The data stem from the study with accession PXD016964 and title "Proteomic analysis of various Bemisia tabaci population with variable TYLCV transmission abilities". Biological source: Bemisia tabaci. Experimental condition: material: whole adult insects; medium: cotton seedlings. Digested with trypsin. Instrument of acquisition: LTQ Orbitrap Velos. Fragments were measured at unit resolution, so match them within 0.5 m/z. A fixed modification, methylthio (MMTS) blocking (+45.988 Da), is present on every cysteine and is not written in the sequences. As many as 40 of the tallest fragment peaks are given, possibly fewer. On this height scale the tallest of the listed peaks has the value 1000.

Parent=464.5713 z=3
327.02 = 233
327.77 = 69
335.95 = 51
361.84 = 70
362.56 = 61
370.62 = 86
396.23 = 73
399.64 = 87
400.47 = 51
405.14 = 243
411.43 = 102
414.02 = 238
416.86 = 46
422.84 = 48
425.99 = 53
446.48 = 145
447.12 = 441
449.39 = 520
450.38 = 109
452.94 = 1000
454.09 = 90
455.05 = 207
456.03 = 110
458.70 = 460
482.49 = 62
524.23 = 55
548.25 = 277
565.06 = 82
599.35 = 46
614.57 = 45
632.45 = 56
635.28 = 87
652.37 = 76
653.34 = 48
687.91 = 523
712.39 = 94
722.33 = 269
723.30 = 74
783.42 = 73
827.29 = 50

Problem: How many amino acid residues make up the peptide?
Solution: The peptide has 12 residues.

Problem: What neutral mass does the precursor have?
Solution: Neutral mass = 3 × (m/z − 1.00728) = 1390.692 Da.

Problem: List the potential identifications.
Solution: QYHIQSSVSTNK [90%]

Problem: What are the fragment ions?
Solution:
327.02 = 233 [n/a]
327.77 = 69 [n/a]
335.95 = 51 [n/a]
361.84 = 70 [n/a]
362.56 = 61 [n/a]
370.62 = 86 [n/a]
396.23 = 73 [n/a]
399.64 = 87 [n/a]
400.47 = 51 [n/a]
405.14 = 243 [n/a]
411.43 = 102 [n/a]
414.02 = 238 [n/a]
416.86 = 46 [n/a]
422.84 = 48 [b7 2+]
425.99 = 53 [n/a]
446.48 = 145 [n/a]
447.12 = 441 [n/a]
449.39 = 520 [y4]
450.38 = 109 [y4 isotope]
452.94 = 1000 [n/a]
454.09 = 90 [n/a]
455.05 = 207 [n/a]
456.03 = 110 [n/a]
458.70 = 460 [p-H2O 3+]
482.49 = 62 [y9 2+]
524.23 = 55 [b4-H2O]
548.25 = 277 [y5]
565.06 = 82 [n/a]
599.35 = 46 [n/a]
614.57 = 45 [n/a]
632.45 = 56 [y11 2+]
635.28 = 87 [y6]
652.37 = 76 [b5-H2O]
653.34 = 48 [n/a]
687.91 = 523 [n/a]
712.39 = 94 [n/a]
722.33 = 269 [y7]
723.30 = 74 [y7 isotope]
783.42 = 73 [n/a]
827.29 = 50 [n/a]

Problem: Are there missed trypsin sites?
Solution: No missed sites.

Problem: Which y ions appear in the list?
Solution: y4, y5, y6, y7, y9 and y11.